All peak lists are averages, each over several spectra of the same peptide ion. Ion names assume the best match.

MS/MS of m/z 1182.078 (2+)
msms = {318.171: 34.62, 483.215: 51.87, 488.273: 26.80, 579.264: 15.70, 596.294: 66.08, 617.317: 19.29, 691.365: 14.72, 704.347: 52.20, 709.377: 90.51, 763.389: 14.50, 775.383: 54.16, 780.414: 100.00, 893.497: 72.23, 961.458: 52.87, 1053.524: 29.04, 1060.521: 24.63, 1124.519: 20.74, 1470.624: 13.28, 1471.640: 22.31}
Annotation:
ion	m/z
y3	318.171
b5	483.215
y5	488.273
b6-NH3	579.264
b6	596.294
y6	617.317
b7-H2O	691.365
y7	704.347
b7	709.377
b8-NH3	763.389
y8	775.383
b8	780.414
b9	893.497
y9	961.458
b10	1053.524
y19²⁺	1060.521
y10	1124.519
y12	1470.624
y12 M+1	1471.640
Peptide: ENPAALLALC(+57.02)WYWASEGIGNK - 98%
Modified residues: carbamidomethylation on C10
Molecular formula: C108H159N27O31S
Intensity explained: 100%
Bond coverage: 14 of 20

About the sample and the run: This one is from Zea mays. Frag. method: CID.